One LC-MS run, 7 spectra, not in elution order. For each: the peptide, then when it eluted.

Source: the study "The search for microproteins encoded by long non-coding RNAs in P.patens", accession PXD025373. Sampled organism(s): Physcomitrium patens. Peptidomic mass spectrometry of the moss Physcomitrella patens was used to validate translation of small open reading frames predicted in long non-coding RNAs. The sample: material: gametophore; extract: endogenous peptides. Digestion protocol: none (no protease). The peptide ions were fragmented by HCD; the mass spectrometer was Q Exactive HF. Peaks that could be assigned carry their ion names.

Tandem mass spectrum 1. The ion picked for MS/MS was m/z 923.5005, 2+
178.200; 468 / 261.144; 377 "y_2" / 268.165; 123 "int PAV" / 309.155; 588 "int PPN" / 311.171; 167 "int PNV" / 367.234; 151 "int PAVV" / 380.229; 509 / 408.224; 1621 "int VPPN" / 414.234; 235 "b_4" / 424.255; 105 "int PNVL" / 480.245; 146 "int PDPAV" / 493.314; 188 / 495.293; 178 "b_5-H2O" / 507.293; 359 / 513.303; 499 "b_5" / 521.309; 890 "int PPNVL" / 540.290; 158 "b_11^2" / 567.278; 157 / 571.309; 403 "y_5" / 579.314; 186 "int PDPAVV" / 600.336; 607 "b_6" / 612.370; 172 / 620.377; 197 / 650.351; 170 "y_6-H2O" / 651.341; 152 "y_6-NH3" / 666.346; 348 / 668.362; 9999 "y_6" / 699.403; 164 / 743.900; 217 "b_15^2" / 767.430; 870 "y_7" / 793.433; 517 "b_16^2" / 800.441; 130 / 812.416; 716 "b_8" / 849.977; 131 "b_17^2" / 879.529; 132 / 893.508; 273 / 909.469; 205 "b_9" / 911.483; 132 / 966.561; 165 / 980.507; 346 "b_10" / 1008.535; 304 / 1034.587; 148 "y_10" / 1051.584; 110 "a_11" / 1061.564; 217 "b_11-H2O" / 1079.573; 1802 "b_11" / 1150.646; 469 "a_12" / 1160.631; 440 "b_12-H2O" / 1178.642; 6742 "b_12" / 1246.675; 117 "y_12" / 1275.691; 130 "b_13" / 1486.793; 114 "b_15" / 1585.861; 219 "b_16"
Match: VADKVSPDPAVVPPNVLE
Confidence: near certain
Retention time: 52.3 min

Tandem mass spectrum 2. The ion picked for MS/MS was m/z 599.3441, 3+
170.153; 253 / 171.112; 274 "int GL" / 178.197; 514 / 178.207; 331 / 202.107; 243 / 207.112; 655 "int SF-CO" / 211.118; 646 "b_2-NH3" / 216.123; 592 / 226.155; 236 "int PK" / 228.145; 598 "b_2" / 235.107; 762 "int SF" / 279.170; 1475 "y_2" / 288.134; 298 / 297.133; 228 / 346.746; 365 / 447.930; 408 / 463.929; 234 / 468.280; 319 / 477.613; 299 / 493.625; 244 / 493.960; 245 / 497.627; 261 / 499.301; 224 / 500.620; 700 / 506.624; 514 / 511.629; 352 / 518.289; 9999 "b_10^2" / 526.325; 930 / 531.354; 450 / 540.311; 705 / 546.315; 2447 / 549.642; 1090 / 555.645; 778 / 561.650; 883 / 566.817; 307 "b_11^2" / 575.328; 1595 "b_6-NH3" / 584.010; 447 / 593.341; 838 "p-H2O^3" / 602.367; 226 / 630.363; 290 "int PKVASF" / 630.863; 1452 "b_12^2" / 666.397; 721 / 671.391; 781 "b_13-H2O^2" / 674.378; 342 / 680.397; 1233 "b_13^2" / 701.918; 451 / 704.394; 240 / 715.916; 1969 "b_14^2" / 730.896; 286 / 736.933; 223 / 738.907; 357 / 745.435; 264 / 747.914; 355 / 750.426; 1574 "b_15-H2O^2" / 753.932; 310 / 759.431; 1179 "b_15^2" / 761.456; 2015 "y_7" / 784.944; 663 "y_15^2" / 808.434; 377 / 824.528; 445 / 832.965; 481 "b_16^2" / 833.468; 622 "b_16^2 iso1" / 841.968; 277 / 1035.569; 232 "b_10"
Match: ARPGLPTRADPKVASFL
Confidence: near certain
Retention time: 46.7 min

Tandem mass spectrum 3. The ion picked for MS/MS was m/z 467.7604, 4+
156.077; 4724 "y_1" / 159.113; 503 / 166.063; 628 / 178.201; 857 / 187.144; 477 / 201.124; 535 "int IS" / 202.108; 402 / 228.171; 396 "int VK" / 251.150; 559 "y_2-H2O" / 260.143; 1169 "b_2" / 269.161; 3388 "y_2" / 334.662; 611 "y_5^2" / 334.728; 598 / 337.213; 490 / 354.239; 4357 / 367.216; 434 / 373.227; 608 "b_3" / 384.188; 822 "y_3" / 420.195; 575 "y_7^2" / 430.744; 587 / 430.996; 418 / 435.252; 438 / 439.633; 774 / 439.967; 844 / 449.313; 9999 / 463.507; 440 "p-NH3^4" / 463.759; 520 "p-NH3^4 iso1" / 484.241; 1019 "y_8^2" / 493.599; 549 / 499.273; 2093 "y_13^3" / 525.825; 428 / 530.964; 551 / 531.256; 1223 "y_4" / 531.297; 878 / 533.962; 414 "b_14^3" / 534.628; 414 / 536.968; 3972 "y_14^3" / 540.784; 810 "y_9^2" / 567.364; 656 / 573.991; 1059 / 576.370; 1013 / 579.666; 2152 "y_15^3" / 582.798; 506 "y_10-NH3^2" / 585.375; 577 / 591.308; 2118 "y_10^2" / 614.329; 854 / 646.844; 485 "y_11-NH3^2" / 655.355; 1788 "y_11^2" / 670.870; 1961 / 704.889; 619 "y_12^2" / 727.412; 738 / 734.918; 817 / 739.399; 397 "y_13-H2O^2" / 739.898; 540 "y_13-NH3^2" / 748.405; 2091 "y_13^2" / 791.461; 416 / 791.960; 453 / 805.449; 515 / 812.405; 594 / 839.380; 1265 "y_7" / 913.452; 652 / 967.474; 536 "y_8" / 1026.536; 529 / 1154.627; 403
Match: MKISVKTLKGNHFDLH
Confidence: near certain
Retention time: 33.4 min

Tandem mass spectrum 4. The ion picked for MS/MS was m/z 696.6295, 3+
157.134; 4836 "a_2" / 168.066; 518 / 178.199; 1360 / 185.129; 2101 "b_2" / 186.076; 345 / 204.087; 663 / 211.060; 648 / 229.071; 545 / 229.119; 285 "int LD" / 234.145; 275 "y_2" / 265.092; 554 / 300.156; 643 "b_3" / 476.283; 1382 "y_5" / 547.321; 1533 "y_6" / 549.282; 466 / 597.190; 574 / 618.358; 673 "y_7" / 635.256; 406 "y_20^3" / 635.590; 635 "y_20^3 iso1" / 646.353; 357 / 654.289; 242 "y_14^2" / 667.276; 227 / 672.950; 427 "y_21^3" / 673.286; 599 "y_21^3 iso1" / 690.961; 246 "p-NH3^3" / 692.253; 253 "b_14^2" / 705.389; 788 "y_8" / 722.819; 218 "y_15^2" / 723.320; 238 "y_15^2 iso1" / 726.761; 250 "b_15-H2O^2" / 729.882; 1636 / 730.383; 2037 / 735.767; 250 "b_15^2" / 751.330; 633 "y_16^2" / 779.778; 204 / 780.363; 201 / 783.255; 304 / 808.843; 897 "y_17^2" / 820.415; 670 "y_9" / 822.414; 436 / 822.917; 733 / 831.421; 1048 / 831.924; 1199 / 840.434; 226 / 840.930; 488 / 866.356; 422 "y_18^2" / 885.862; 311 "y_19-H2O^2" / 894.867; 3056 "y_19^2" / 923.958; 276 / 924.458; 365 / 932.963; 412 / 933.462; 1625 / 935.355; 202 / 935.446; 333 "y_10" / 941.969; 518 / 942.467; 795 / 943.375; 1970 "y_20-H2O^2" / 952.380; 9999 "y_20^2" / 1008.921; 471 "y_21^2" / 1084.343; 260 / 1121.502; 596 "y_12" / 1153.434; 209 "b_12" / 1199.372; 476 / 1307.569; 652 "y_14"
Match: ALDGDDGHGEGEDDSAAGGKSK
Confidence: near certain
Retention time: 10.8 min

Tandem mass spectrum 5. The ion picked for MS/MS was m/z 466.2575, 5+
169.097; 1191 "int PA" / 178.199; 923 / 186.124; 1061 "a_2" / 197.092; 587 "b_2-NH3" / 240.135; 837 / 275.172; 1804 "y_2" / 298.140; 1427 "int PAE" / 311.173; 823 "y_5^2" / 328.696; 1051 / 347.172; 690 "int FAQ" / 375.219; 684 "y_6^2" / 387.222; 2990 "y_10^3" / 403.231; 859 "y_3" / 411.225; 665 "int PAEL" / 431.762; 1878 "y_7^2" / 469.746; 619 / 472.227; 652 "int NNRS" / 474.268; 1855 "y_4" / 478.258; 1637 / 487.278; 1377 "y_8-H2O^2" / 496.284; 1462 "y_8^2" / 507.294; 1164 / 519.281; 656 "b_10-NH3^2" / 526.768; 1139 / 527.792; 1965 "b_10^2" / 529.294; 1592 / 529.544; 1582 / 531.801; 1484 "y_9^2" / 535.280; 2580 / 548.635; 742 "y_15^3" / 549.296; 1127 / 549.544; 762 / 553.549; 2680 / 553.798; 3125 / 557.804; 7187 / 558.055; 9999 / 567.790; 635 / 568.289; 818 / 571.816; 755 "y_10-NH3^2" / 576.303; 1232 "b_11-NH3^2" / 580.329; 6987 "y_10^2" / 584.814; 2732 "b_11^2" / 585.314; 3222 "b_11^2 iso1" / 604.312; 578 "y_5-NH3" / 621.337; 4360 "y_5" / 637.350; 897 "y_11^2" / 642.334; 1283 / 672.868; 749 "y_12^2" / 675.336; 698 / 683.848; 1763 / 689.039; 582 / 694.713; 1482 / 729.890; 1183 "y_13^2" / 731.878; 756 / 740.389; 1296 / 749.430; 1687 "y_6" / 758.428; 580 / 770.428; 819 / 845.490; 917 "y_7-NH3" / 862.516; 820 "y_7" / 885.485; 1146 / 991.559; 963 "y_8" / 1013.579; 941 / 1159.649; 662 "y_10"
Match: VNNRSIGKNANPAELKFAQKQ
Confidence: near certain
Retention time: 22.4 min

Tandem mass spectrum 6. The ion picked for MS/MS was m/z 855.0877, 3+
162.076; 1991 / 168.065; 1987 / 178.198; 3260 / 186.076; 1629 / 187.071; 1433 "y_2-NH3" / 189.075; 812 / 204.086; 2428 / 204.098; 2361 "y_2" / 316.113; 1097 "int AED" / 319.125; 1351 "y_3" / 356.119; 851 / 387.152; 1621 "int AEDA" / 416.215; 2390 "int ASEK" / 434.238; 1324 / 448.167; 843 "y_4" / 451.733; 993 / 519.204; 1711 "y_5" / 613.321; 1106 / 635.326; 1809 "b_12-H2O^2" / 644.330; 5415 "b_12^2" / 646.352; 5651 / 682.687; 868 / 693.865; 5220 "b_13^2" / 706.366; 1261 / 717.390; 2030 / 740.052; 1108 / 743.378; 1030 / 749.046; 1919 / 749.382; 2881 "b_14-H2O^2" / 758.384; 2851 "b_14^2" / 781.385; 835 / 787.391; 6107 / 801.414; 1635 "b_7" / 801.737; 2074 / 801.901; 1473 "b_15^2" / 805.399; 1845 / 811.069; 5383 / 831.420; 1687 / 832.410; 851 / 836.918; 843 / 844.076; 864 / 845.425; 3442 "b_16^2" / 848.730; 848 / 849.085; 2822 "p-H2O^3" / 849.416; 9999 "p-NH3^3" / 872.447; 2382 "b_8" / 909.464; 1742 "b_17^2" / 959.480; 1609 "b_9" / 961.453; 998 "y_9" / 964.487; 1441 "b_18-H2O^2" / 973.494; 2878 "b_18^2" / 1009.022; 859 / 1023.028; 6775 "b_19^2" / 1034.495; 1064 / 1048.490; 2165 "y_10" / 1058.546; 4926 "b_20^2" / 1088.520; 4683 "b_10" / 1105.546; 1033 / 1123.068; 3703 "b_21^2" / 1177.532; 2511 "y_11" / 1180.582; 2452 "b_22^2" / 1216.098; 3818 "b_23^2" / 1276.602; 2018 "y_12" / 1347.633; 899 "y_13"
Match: SDSIRELASEKAVESSKQVAEDAN
Confidence: near certain
Retention time: 39.1 min

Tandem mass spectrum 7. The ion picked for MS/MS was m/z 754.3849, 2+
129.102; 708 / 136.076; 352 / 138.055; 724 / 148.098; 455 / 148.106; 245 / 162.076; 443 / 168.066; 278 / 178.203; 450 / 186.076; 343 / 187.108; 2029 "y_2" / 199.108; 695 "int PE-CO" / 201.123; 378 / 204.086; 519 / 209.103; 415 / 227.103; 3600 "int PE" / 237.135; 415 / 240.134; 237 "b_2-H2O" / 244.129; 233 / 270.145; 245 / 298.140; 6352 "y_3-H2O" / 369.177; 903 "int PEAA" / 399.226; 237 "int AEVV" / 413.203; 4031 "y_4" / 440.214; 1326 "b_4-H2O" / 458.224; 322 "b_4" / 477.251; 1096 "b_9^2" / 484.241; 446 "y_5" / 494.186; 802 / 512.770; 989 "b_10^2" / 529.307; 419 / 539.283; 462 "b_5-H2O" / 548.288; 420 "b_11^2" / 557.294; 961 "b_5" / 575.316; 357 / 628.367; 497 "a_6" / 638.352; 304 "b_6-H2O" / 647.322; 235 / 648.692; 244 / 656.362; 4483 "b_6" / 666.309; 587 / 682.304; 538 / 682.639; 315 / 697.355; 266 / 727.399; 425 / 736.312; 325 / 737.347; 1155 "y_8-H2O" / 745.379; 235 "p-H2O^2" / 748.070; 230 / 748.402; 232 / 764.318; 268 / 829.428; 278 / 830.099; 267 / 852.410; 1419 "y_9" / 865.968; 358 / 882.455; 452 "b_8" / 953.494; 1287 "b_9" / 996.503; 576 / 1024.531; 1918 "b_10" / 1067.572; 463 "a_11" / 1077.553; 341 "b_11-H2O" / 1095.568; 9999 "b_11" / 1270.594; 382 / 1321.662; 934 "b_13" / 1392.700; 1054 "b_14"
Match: KEAEVVPEAAAPEAP
Confidence: near certain
Retention time: 33.4 min